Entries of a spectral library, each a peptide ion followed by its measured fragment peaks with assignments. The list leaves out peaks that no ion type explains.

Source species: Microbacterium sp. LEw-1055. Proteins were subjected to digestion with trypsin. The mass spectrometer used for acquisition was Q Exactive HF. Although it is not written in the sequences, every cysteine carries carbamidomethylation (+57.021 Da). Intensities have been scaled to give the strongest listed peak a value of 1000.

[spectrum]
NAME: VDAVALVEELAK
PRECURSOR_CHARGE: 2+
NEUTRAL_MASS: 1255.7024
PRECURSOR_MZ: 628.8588
# Peak m/z	RA	annotation
129.102	57	y1-18
143.118	336	internal AV-28
147.113	88	y1
171.112	85	internal AV
185.128	80	internal AL
187.108	268	a2
215.102	1000	b2
218.150	187	y2
229.118	62	internal VE
242.148	55	internal AVA
258.144	56	a3
284.197	70	internal VAL
286.139	854	b3
331.232	100	y3
357.174	99	internal DAVA
372.175	53	internal EEL
460.273	60	y4
471.241	58	internal LVEE
589.311	69	y5
688.387	212	y6
872.505	310	y8
Est. probability: 99%

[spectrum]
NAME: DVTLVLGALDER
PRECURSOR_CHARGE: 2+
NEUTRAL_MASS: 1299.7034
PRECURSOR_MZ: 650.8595
# Peak m/z	RA	annotation
175.119	390	y1
185.164	74	internal LV-28
187.108	749	a2
187.145	302	internal TL-28
213.159	68	internal LV
215.102	469	b2
215.139	312	internal TL
287.134	60	y2-17
298.139	828	b3-18
304.161	1000	y2
314.206	64	internal VTL
316.151	515	b3
411.223	454	b4-18
419.188	49	y3
429.233	218	b4
528.301	58	b5
660.327	686	y6
773.413	655	y7
872.478	304	y8
985.568	55	y9
Est. probability: 99%

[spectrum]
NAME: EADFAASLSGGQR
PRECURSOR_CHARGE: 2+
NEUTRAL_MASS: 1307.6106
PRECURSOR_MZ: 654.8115
# Peak m/z	RA	annotation
120.081	1000	imm. F
175.119	162	y1
201.087	153	b2
298.104	219	b3-18
504.249	291	y5
704.369	262	y7
775.407	221	y8
846.438	207	y9
Est. probability: 99%

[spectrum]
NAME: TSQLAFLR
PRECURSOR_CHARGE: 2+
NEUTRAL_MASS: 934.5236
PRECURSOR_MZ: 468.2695
# Peak m/z	RA	annotation
74.061	609	a1
84.045	531	imm. Q-17
86.097	862	imm. L/I
101.071	1000	imm. Q
120.081	461	imm. F
161.092	473	a2
175.118	742	y1
288.204	166	y2
435.272	238	y3
506.309	463	y4
619.396	447	y5
Est. probability: 99%